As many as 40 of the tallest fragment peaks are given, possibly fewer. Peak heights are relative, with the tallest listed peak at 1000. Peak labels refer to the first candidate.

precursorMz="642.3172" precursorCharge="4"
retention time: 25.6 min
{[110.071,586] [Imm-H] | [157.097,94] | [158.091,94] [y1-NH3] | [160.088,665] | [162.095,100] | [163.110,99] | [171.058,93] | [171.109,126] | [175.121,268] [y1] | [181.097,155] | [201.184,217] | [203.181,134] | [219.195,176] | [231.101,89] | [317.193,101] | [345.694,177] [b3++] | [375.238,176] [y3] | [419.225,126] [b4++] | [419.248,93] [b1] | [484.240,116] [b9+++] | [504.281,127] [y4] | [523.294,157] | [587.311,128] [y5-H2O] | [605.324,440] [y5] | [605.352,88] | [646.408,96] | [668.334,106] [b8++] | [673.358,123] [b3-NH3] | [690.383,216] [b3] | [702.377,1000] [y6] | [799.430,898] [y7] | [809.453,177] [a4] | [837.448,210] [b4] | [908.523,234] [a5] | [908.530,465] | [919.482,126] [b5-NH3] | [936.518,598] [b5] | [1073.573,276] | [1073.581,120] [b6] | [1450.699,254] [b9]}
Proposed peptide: [iTRAQ8plex]-NRDFVHFDDTSEPPTETVR, 99%
Modifications: an iTRAQ 8-plex tag on the N-terminus; Calculated monoisotopic mass: 2565.2402 Da; Explained intensity: 67%; Backbone bonds with an ion: 13 of 18; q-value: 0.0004; Source protein: Alpha-2-macroglobulin (A2M, Q7SIH1); Location: 716-734; Protein's organism: Bos taurus; Observed mass: 2565.240 Da

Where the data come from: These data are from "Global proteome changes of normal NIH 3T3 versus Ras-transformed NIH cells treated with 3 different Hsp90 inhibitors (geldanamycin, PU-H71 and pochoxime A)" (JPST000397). Derived from Mus musculus. Recorded for this sample: material: cultured fibroblast cells; time: 24 h treatment; medium: DMEM with 10% fetal bovine serum; mixed in run: normal NIH-3T3 and Ras-transformed NIH-3T3 cells treated with vehicle (DMSO), geldanamycin, PU-H71 or pochoxime A. The protease used was trypsin. The mass spectrometer was TripleTOF 5600.